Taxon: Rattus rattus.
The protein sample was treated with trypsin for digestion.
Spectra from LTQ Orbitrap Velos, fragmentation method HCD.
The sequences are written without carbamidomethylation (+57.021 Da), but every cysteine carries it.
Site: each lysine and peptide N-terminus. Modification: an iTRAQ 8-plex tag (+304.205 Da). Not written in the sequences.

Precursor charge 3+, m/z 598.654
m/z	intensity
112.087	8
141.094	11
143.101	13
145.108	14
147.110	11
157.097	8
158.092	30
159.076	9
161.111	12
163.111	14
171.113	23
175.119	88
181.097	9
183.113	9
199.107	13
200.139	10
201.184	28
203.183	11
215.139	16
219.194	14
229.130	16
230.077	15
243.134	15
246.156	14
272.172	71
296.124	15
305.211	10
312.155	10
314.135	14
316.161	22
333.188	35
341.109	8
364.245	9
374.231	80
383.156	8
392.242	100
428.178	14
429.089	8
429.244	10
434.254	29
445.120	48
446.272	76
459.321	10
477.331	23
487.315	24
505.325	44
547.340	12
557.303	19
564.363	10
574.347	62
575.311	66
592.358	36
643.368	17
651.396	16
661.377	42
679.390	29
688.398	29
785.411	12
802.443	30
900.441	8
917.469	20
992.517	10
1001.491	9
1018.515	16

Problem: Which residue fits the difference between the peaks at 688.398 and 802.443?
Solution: Observed 114.045, residue mass 114.043, matched to asparagine (N).

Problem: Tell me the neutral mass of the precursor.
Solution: The calculation (m/z − 1.00728) × 3 returns 1792.940 Da.

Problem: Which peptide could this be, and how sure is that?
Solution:
1) SLSSPTDNLELSAR, secure

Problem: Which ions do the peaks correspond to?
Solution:
112.087  immonium R-NH3
158.092  y1-NH3
159.076  int SA
171.113  int PT-CO
175.119  y1
181.097  int PT-H2O
199.107  int PT
215.139  int LE-CO
229.130  y2-NH3
230.077  int DN
243.134  int LE
246.156  y2
296.124  int PTD-H2O
305.211  tag ion
314.135  int PTD
316.161  y3-NH3
333.188  y3
364.245  a1
392.242  b1
428.178  int PTDN
429.244  y4-NH3
446.272  y4
477.331  a2
487.315  b2-H2O
505.325  b2
557.303  y5-H2O
564.363  a3
574.347  b3-H2O
575.311  y5
592.358  b3
651.396  a4
661.377  b4-H2O
679.390  b4
688.398  y6
785.411  y7-NH3
802.443  y7
900.441  y8-NH3
917.469  y8
992.517  b7
1001.491  y9-NH3
1018.515  y9

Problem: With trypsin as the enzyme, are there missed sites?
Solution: No missed sites.

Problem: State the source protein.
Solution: ARF GTPase-activating protein GIT1 (Git1, Q9Z272, Rattus norvegicus), residues 368 to 381.

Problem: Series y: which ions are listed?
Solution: y1, y2, y3, y4, y5, y6, y7, y8 and y9.